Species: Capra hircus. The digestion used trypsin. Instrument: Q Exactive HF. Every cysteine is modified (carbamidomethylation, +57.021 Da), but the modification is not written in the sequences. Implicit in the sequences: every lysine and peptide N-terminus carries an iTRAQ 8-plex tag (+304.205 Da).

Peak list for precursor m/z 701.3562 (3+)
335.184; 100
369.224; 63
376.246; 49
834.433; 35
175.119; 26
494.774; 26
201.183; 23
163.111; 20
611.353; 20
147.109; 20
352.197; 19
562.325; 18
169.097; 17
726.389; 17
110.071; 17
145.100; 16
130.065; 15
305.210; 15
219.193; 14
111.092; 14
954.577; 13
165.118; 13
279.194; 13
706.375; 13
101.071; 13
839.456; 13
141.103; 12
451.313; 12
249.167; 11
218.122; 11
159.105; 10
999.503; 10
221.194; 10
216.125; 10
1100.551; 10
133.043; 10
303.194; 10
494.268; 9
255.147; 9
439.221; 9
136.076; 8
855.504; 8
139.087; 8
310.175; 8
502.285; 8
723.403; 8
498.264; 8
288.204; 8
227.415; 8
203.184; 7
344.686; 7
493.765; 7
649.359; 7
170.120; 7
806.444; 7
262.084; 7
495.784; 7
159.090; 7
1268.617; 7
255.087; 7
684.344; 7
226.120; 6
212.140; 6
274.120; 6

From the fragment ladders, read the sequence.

Precursor at m/z 701.3562 and 3+, hence neutral mass 2101.047 Da.

y-ion ladder, read starting at the C-terminus, from H2O plus a proton (19.018):
y1 175.119: +156.101 = R
y3 369.224: +194.105 = a gap consistent with P + P
y4 498.264: +129.040 = E
y5 611.353: +113.089 = L/I
y6 726.389: +115.036 = D
y7 839.456: +113.067 = L/I
y8 999.503: +160.047 = C(+57.02)
y9 1100.551: +101.048 = T
Step from the last y ion to MH+: 1001.50 = unidentified residues

Starting from a proton (1.007), the b series reads from the N-terminus:
b1 376.246: +375.239 = A with the terminal +304.21
b2 562.325: +186.079 = W
b3 649.359: +87.034 = S
b4 706.375: +57.016 = G
b5 834.433: +128.058 = Q

From b 834.433, y 1100.551 and the neutral mass: 168.08 = a gap that fits A + P (order open)

These singly charged ions give only part of the sequence: AWSGQ[168.08]TCLDLE[194.105]R. L is written for L/I.

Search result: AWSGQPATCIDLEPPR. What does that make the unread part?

Gap 168.08 -> PA (168.090)
Gap 194.105 -> PP (194.106)
Peptide mass: 2101.057 Da (calculated).

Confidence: very strong
Fragment matches: {"y1+": 175.119, "y3+": 369.224, "y4+": 498.264, "y5+": 611.353, "y6+": 726.389, "y7+": 839.456, "y8+": 999.503, "y9+": 1100.551, "y11+": 1268.617, "b1+": 376.246, "b2+": 562.325, "b3+": 649.359, "b4+": 706.375, "b5+": 834.433, "y2-NH3+": 255.147, "y3-NH3+": 352.197, "a5+": 806.444, "imm Q": 101.071, "imm C(cam)": 133.043, "imm W": 159.090, "whole tag": 305.210}